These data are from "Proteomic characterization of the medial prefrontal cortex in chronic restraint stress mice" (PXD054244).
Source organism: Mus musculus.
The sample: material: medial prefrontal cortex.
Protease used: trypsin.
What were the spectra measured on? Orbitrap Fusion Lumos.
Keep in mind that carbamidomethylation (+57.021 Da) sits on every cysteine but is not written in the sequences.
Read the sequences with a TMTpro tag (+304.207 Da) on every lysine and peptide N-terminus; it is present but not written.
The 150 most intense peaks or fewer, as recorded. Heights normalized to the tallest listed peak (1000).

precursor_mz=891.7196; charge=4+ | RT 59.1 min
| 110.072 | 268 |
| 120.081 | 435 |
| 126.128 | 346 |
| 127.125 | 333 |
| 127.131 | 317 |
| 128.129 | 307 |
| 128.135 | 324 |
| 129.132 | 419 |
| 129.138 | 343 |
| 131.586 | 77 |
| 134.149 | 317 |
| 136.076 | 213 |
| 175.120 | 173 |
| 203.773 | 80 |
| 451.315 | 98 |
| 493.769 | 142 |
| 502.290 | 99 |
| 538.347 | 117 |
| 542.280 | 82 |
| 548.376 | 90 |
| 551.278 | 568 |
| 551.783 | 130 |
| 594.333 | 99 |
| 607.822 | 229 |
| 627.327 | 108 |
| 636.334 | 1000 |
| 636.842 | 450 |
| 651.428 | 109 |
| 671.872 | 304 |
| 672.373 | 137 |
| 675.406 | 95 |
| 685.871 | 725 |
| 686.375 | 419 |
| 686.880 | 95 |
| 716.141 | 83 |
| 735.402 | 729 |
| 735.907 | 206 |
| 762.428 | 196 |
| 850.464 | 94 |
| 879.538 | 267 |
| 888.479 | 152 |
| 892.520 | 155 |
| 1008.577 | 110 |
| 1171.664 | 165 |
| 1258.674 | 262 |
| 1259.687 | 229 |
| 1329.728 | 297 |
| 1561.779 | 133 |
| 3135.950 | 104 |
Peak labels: y1 at 175.12 | y4 at 538.35 | y5 at 651.43 | y7 at 879.54 | y8 at 1008.58 | y9 at 1171.66 | y10 at 1258.67 | y11 at 1329.73 | y13 at 1561.78 | b4 at 675.41 | b5 at 762.43 | b7^2+ at 493.77 | b8^2+ at 551.28 | b9^2+ at 607.82 | b10^2+ at 636.33 | b11^2+ at 685.87 | b12^2+ at 735.40 | b8-H2O^2+ at 542.28 | b10-H2O^2+ at 627.33 | b14-H2O^2+ at 850.46 | imm(H) at 110.07 | imm(F) at 120.08 | imm(Y) at 136.08 | reporter ion at 126.13 | reporter ion at 127.13 | reporter ion at 127.13 | reporter ion at 128.13 | reporter ion at 128.14 | reporter ion at 129.13 | reporter ion at 129.14 | reporter ion at 134.15 | b8^2+ 13C at 551.78 | b10^2+ 13C at 636.84 | b11^2+ 13C at 686.38 | b11^2+ 13C2 at 686.88 | b12^2+ 13C at 735.91 | y10 13C at 1259.69
Matches:
1) GIEASHSDLGVVFTGVETMASYEEVLHLLR | 99%
Modified residues: only the fixed ones | Formula: C152[13C]7H252N38[15N]2O50S | Backbone bonds with an ion: 17 of 29 | From protein: Calsyntenin-1 (Clstn1, Q9EPL2) | Position in protein: 747-776 | Neutral mass: 3562.849 Da | Order not fixed by the main ion series: G1-A4, H6-S7, F13-E17, T18-M19, E24-V25, H27-L29